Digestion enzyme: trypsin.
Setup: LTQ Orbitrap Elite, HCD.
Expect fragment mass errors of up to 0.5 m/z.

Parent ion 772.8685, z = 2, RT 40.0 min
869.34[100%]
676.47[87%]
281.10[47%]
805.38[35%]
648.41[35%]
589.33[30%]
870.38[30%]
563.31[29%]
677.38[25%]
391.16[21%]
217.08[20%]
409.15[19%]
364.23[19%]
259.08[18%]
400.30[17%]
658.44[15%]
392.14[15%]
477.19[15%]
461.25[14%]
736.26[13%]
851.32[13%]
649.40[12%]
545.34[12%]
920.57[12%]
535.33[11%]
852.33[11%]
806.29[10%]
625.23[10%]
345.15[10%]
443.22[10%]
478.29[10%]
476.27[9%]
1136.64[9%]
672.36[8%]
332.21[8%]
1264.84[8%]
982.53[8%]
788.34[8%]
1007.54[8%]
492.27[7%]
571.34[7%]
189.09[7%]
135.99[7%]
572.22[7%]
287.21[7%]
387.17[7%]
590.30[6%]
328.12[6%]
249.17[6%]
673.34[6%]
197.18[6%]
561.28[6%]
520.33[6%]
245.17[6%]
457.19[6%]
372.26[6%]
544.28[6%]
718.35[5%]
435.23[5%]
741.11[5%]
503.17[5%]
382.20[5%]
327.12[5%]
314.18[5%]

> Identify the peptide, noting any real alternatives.
KASIYIPFSEQM[Oxidation]D - 0.99

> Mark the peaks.
imm(Y) 135.99; a3 259.08; y2 281.10; b3 287.21; a4 372.26; b4-H2O 382.20; y3-H2O 391.16; b4 400.30; y3 409.15; y4-H2O 520.33; a5 535.33; b5-H2O 545.34; b5 563.31; y5 625.23; a6 648.41; b6-H2O 658.44; b6 676.47; b6 isotope 677.38; y7-H2O 851.32; y7 869.34; y7 isotope 870.38; b8 920.57; y8 982.53; b9 1007.54; b10 1136.64

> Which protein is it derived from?
SLH domain-containing protein (Ccel_3398, B8I1Q1, Ruminiclostridium cellulolyticum), residues 671 to 683.

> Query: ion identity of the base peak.
mz=869.34; ion=y7; description=the last 7 residues (PFSEQMD), charge 1+

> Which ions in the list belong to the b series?
b3, b4, b5, b6, b8, b9 and b10.